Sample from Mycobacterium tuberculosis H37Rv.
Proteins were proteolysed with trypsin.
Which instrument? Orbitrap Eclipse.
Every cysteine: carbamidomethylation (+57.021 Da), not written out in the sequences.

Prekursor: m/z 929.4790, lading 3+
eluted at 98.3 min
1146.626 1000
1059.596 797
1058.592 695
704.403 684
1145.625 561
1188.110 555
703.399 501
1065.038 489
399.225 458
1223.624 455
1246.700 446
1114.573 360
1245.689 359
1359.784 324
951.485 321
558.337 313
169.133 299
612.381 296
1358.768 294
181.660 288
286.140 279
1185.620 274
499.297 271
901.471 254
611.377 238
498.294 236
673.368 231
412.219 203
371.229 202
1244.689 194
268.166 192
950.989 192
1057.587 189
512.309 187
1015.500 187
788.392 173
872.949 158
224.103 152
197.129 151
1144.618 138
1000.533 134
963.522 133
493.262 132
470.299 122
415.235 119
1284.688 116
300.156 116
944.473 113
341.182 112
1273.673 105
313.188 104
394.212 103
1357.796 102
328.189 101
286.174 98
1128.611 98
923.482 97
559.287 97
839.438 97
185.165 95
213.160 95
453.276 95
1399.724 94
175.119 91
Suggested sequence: GSPVAFVVEGVHAHDVGQVLDDGGVAVR (confidence 99%)
Modifications: none
Chemical formula: C122H192N36O39
Calculated mass: 2785.4147 Da
Precursor mass error: +0.2 ppm
Explained intensity: 37%
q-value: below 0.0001
Organism: Mycobacterium tuberculosis
Order taken from the database: G1-V4, G10-V11, H12-H14, G23-V27
Peak annotations:
y1+	175.119
y6+	558.337
y7+	673.368
y8+	788.392
y9+	901.471
y10+	1000.533
y11+	1128.611
y12+	1185.620
y13+	1284.688
y14+	1399.724
y17++	872.949
y19++	950.989
y20++	1015.500
y21++	1065.038
y22++	1114.573
y23++	1188.110
y24++	1223.624
b4+	341.182
b5+	412.219
b6+	559.287
b3-H2O+	224.103
b5-H2O+	394.212
a4+	313.188
precursor-H2O+++	923.482
int(PVA)	268.166
int(VEG)	286.140
int(VVE)	328.189
int(PVAF)	415.235
y19++ 13C	951.485